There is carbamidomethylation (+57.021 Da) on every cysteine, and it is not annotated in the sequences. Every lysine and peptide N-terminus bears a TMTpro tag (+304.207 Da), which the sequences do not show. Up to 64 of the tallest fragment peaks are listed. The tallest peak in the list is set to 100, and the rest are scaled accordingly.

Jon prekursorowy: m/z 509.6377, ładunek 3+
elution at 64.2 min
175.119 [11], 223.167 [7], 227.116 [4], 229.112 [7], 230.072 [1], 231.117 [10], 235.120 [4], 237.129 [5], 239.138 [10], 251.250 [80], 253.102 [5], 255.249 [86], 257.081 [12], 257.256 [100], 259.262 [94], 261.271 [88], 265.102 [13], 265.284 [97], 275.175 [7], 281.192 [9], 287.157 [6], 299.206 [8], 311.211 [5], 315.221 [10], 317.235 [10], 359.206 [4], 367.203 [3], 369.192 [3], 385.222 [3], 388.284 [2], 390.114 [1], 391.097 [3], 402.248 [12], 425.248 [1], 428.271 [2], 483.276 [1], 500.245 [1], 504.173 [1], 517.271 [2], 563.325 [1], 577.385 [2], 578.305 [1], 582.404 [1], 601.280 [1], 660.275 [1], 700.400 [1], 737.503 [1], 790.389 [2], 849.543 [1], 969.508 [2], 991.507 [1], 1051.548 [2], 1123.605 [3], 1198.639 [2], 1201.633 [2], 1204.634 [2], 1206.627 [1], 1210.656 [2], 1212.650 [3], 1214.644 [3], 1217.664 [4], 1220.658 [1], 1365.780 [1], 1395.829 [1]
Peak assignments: 175.119 [y1 +R] | 402.248 [y3 +NL] | 517.271 [y4 +D] | 790.389 [y6 +LC] | 737.503 [b1 +K] | 563.325 [b4++ +LCD] | 385.222 [y3-NH3] | 500.245 [y4-NH3] | 660.275 [y5-NH3]
Best candidate: KLCDNLR
ID confidence: 90%
Chemical formula: C53[13C]14H117N15[15N]4O18S
Calculated monoisotopic mass: 1525.8896 Da
Precursor mass error: +1.1 ppm
Share of listed intensity explained: 5%
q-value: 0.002
Protein's organism: Cricetulus griseus

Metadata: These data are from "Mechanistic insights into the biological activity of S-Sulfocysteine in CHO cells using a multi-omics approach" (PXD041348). The sample was prepared from Cricetulus griseus. Sample conditions: run type: fraction series; strain: CHO-K1 GS; material: cells; extract: tryptic peptides, high pH reversed-phase fraction; fraction: fraction 3. The peptides result from digestion with trypsin. Measurements were performed with timsTOF Pro as the instrument.